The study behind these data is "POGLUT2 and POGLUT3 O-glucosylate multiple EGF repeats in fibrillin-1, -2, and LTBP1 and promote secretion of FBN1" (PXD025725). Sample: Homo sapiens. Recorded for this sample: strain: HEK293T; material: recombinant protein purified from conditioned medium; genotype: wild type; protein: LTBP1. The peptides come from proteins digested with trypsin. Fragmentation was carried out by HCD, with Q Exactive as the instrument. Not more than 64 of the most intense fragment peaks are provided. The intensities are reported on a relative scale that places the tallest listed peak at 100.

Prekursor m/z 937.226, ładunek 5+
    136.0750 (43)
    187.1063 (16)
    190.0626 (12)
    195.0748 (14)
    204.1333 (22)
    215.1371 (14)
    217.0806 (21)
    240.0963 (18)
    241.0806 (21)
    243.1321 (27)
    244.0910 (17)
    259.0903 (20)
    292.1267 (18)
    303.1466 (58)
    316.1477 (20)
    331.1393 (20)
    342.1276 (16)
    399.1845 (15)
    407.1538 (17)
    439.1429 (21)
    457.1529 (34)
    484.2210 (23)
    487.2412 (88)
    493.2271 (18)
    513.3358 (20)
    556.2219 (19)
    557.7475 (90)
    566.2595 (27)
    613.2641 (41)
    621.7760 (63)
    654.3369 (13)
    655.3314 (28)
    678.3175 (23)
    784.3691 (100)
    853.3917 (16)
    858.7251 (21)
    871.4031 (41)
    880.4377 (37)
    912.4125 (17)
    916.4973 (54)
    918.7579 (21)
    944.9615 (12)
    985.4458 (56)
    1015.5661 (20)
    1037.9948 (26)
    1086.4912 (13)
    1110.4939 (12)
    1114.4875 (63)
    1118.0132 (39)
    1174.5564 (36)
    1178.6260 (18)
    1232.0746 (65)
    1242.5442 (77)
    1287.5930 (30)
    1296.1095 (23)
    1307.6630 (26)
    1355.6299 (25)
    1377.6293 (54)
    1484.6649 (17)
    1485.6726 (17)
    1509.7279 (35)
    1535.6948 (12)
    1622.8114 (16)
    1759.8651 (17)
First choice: (+57.02)-C(+57.02)IRPAESNEQIEETDVYQDLC(+57.02)WEHLSDEYVC(+57.02)SRPLVGK
P(correct): 55%
Fragment matches:
- 136.0750: imm. Y
- 187.1063: y2-NH3
- 190.0626: a1
- 204.1333: y2
- 215.1371: internal-IE-CO
- 217.0806: internal-ES
- 241.0806: internal-EE-H2O
- 243.1321: internal-IE
- 244.0910: internal-NE
- 259.0903: internal-EE
- 292.1267: internal-YQ
- 303.1466: a2
- 316.1477: internal-TDV
- 331.1393: b2
- 407.1538: internal-YQD
- 484.2210: b8-H2O²⁺
- 487.2412: b3
- 493.2271: b8²⁺
- 513.3358: y5
- 557.7475: b9²⁺
- 613.2641: b10-NH3²⁺
- 621.7760: b10²⁺
- 654.3369: y11²⁺
- 655.3314: b5
- 678.3175: b11²⁺
- 784.3691: b6
- 853.3917: b7-H2O
- 871.4031: b7
- 880.4377: y15²⁺
- 916.4973: y8
- 918.7579: y22³⁺
- 944.9615: y16²⁺
- 985.4458: b8
- 1015.5661: y9
- 1037.9948: y17²⁺
- 1086.4912: a9
- 1110.4939: b18²⁺
- 1114.4875: b9
- 1118.0132: y18²⁺
- 1174.5564: y19²⁺
- 1178.6260: y10
- 1232.0746: y20²⁺
- 1242.5442: b10
- 1287.5930: y21-NH3²⁺
- 1307.6630: y11
- 1355.6299: b11
- 1377.6293: y22²⁺
- 1484.6649: b12
- 1485.6726: b12+i
- 1509.7279: y13
- 1622.8114: y14
- 1759.8651: y15